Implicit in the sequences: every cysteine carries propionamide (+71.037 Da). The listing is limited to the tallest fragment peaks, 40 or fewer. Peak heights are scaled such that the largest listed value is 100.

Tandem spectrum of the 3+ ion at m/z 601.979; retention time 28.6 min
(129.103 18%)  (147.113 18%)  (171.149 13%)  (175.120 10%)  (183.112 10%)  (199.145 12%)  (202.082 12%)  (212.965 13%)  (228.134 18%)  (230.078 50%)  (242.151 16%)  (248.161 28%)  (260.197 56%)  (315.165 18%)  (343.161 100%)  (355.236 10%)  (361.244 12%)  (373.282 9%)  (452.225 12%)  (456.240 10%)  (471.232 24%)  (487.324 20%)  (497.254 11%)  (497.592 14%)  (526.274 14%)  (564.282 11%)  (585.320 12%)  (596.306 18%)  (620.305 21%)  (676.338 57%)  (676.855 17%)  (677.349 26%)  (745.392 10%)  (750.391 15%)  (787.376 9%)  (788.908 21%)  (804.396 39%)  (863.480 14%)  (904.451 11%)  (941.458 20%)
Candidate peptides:
1. LNSHINALHQGTQTNR, 99%
Modified residues: none
Monoisotopic mass: 1802.9136 Da
Bonds covered: 10 of 15
Residues the ladder does not order: N6-A7, G11-N15
Annotation:
175.120	y1
228.134	b2
315.165	b3
452.225	b4
471.232	y8²⁺
526.274	y14³⁺
564.282	y15³⁺
596.306	precursor-NH3³⁺
620.305	y11²⁺
676.338	y6
676.855	y12²⁺
745.392	y13²⁺
750.391	b7
787.376	y7-NH3
788.908	y14²⁺
804.396	y7
863.480	b8
941.458	y8

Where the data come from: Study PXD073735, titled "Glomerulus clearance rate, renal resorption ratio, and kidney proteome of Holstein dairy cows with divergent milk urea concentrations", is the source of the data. Species: Bos taurus. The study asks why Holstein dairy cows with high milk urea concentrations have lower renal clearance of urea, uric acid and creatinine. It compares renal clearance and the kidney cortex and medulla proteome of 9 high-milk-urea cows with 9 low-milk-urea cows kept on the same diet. Conditions of this sample: strain: German Holstein; material: kidney cortex and medulla; medium: total mixed ration, 15% crude protein. Enzyme used for proteolysis: trypsin. The peptides were measured on Q Exactive HF.